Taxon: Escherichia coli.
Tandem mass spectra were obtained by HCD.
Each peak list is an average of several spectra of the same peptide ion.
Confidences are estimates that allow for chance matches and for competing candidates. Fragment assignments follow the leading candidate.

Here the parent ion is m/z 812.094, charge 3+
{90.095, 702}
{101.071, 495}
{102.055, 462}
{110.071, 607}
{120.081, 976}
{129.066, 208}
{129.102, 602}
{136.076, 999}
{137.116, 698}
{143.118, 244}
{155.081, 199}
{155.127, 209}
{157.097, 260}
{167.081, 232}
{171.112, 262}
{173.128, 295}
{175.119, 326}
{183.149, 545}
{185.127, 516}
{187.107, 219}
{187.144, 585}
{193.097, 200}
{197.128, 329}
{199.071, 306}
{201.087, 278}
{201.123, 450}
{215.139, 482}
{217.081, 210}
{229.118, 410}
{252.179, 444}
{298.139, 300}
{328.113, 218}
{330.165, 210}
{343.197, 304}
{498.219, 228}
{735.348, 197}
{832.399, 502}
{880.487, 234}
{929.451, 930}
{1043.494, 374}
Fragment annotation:
mz,ion
101.071,immonium Q
102.055,immonium E
120.081,immonium F
185.127,y1
187.144,a2
197.128,b2-H2O
215.139,b2
343.197,b3
735.348,y6
832.399,y7
929.451,y8
1043.494,y9
Interpretation: TIQLLEGELPSPINPPSGC[+57.0215]VFR[+10.0083] (0.90)
Mods: carbamidomethylation on C19 and a heavy SILAC label on R22; Chemical formula: C102[13C]6H174N24[15N]4O33S; Protein: Oligopeptide transport ATP-binding protein OppF (oppF, P77737); Position in protein: 280-301; Organism: Escherichia coli